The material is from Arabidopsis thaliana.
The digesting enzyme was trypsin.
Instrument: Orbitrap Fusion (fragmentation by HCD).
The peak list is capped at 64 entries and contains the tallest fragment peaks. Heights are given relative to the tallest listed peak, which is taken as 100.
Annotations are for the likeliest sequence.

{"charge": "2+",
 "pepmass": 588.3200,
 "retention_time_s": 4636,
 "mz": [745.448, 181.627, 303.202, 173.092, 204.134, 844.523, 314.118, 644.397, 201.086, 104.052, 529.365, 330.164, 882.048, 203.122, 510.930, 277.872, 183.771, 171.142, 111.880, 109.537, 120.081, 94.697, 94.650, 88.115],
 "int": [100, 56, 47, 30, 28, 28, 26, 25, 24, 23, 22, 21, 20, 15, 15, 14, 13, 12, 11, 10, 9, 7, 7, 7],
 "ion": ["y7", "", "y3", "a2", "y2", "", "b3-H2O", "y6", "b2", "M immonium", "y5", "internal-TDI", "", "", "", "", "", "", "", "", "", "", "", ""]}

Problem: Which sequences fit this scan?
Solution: EAMVTDIIVGK (confidence 99%)

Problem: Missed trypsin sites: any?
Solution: Count: 0.

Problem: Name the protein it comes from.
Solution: tRNA uridine 5-carboxymethylaminomethyl modification enzyme C-terminal subdomain domain-containing protein (AXX17_At2g08580, A0A178VS88), residues 587 to 597 (other genes whose proteins hold it: 4).

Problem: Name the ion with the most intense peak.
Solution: Assignment for m/z 745.448: y7, i.e. the last 7 residues (TDIIVGK), charge 1+.

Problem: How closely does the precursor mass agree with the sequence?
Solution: Theoretical m/z = 588.3207, thus error = -1.1 ppm.